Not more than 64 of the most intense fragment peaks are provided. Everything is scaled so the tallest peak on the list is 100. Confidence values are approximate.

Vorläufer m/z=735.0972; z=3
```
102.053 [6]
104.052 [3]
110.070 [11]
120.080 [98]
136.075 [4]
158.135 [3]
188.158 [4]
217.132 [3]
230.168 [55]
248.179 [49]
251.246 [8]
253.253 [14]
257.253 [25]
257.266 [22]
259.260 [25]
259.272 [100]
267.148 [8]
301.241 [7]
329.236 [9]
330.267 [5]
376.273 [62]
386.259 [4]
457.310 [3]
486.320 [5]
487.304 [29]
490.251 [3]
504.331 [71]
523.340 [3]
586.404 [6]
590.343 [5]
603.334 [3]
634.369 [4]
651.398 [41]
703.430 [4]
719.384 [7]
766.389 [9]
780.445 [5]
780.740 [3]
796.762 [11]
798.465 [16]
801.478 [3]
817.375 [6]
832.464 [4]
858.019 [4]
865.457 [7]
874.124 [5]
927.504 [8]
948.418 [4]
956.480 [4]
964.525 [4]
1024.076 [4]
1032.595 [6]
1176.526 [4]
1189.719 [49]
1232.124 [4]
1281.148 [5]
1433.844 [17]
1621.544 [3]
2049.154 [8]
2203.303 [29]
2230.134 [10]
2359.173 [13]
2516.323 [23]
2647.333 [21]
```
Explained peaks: 376.27 [y1], 586.40 [y3], 490.25 [b2], 603.33 [b3], 766.39 [b4], 865.46 [b5], 964.53 [b6], 102.05 [Imm-E], 104.05 [Imm-M], 136.08 [Imm-Y], 230.17 [cleaved tag]
Top hit: [+229.1629]-MEIYVVTPEGLRPIK[+229.1629]
Estimated confidence: probable
Mods: a TMT 6/10/11-plex tag on the N-terminus and a TMT 6/10/11-plex tag on K15
Theoretical neutral mass: 2202.2852 Da
Bonds covered: 7 of 14
From protein: DNA damage-binding protein 1 (MGAL_10B061442, A0A8B6G855)
Residues: 39-53
Protein's organism: Mytilus galloprovincialis

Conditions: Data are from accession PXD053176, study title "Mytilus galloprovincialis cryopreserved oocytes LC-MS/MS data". The sample derives from Mytilus galloprovincialis. Experimental condition: material: oocytes; multiplexed conditions: seawater control, DMSO 1.5 M, ethylene glycol 1.5 M, each cryoprotectant with flash freezing or monitored slow freezing; fraction: 7. The digest was prepared with trypsin. The spectra were recorded on LTQ Orbitrap Elite.